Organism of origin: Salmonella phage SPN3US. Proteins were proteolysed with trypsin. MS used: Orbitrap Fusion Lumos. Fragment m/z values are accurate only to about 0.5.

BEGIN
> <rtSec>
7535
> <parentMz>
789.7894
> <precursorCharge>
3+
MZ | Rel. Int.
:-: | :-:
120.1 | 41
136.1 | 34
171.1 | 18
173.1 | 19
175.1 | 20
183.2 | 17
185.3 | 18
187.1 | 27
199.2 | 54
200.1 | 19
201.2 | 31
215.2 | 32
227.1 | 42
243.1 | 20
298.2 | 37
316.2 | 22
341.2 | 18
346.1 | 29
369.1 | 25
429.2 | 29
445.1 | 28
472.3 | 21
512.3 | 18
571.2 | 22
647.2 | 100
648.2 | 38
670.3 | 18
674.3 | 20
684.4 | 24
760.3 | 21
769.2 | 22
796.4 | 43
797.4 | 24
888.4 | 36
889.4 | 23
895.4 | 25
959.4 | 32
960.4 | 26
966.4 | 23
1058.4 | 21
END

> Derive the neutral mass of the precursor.
The m/z less the proton mass (1.00728), all multiplied by 3, is 2366.346 Da.

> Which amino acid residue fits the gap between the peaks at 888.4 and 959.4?
Measured gap 71.0 versus residue mass 71.0: a match to alanine (A).

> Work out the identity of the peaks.
175.1 y1 +R, 647.2 y5, 760.3 y6 +I, 888.4 y7 +Q, 445.1 y7++, 959.4 y8 +A, 1058.4 y9 +V, 227.1 b2 +II, 298.2 b3 +A, 369.1 b4 +A, 185.3 b4++, 684.4 b7 +PFA, 966.4 b20++, 199.2 a2, 120.1 Imm-F, 648.2 y5 13C, 889.4 y7 13C

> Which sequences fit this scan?
1. IIAAPFAIVGSIGVVAQIPNFNR (high)

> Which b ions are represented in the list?
b2, b3, b4, b7 and b20.